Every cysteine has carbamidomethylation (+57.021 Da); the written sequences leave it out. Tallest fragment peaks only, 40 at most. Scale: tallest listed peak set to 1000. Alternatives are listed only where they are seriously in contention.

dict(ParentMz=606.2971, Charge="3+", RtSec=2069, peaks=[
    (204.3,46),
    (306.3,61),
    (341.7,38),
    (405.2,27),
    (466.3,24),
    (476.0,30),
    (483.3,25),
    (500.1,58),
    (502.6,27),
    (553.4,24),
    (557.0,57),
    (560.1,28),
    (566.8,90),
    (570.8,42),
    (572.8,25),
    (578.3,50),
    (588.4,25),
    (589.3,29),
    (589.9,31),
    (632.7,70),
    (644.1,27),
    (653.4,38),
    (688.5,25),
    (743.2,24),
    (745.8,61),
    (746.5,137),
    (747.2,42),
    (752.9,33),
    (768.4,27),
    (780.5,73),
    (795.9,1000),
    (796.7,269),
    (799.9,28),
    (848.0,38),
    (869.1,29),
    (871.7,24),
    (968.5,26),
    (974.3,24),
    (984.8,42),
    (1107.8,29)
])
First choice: LIVDLM[+15.9949]YEGGM[+15.9949]EKMR - 45%; else LIVDLMYEGGM[+15.9949]EKM[+15.9949]R - 35%; else LIVDLM[+15.9949]YEGGMEKM[+15.9949]R - 5%
What each peak is (top candidate): y13++ at 795.9, y12++ at 746.5, y2 at 306.3

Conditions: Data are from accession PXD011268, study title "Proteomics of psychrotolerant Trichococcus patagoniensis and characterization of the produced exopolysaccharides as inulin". Organism: Trichococcus patagoniensis. Recorded for this sample: strain: DSM 18806T; material: cells; treatment: growth at 0 °C; extract: French press lysate, in-gel tryptic digest; fraction: gel slice c. The protein sample was treated with trypsin for digestion. Mass spectrometer: LTQ Orbitrap. Fragmentation method: CID. MS2 resolution: low (0.5 m/z tolerance).